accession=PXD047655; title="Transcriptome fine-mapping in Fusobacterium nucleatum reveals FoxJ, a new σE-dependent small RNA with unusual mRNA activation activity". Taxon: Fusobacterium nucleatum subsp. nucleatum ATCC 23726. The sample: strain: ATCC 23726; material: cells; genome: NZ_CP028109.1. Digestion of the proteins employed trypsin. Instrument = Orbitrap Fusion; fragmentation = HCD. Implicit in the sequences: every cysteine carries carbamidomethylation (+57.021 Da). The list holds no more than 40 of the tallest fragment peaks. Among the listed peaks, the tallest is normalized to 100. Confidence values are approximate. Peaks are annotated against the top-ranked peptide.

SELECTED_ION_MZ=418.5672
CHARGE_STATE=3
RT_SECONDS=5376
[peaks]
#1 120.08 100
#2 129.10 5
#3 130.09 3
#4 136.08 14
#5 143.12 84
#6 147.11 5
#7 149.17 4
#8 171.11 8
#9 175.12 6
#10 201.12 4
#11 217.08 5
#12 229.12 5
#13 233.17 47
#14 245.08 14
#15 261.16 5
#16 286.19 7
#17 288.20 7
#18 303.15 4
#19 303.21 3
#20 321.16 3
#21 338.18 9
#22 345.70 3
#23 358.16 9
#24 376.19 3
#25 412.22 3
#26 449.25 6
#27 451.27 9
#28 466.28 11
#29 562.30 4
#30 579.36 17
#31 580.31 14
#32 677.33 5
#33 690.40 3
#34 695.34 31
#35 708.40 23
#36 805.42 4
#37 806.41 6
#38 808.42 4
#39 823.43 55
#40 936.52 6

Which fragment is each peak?
imm(F) at 120.08; y1-H2O at 129.10; y1-NH3 at 130.09; imm(Y) at 136.08; a2 at 143.12; y1 at 147.11; b2 at 171.11; int. ID-CO at 201.12; int. DE-CO at 217.08; int. ID at 229.12; int. LF-CO at 233.17; int. DE at 245.08; int. LF at 261.16; y2-NH3 at 286.19; y2 at 303.21; y5-H2O^2 at 345.70; int. IDE at 358.16; int. FID at 376.19; y6^2 at 412.22; y3-NH3 at 449.25; y3 at 466.28; int. ELYR at 562.30; y4 at 579.36; y5-H2O at 690.40; y5 at 708.40; y6-H2O at 805.42; y6-NH3 at 806.41; y6 at 823.43; y7 at 936.52

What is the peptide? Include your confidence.
GLFIDELYRK
ID confidence: 0.99

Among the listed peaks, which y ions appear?
y1, y2, y3, y4, y5, y6 and y7.

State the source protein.
DNA-binding transcriptional regulator NtrC (HMPREF0397_1031, D5RCU6), residues 285 to 294.

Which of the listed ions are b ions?
b2.